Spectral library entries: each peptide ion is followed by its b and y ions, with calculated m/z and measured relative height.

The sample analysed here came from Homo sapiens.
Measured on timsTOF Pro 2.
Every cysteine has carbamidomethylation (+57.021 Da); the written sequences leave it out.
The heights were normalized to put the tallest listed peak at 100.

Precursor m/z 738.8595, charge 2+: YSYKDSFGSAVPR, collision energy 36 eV
272.172 36 y_2
529.309 35 y_5
586.331 97 y_6
657.288 41 b_5
733.399 100 y_7
744.320 17 b_6
820.431 89 y_8
935.458 35 y_9
1063.553 57 y_10

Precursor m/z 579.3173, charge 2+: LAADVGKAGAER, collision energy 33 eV
256.166 17 b_3
371.193 28 b_4
432.220 50 y_4
470.261 21 b_5
503.257 25 y_5
527.282 37 b_6
631.352 45 y_6
655.377 14 b_7
688.374 100 y_7
787.442 32 y_8
902.469 7 y_9
973.506 6 y_10
1044.543 13 y_11

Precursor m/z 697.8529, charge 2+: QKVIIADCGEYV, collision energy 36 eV
356.229 58 b_3
469.313 40 b_4
582.397 100 b_5
627.244 15 y_5
1114.556 37 b_10

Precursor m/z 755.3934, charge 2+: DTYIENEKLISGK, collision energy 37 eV
217.082 60 b_2
291.166 64 y_3
380.145 56 b_3
404.250 78 y_4
493.229 57 b_4
517.334 100 y_5
622.272 13 b_5
645.429 60 y_6
774.472 52 y_7
865.357 77 b_7
888.515 79 y_8
1017.557 56 y_9
1106.536 29 b_9
1130.642 30 y_10
1219.620 64 b_10
1293.705 11 y_11
1306.652 61 b_11

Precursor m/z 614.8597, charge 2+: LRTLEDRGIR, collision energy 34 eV
345.224 19 y_3
501.326 100 y_4
613.367 48 b_5
616.353 78 y_5
728.394 43 b_6
1054.600 93 b_9

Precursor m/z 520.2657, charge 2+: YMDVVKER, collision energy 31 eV
295.111 19 b_2
304.162 54 y_2
410.138 19 b_3
432.257 61 y_3
531.325 100 y_4
630.393 39 y_5
745.420 61 y_6
876.461 43 y_7

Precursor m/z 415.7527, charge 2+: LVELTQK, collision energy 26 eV
275.171 54 y_2
376.219 31 y_3
489.303 38 y_4
618.346 100 y_5
717.414 51 y_6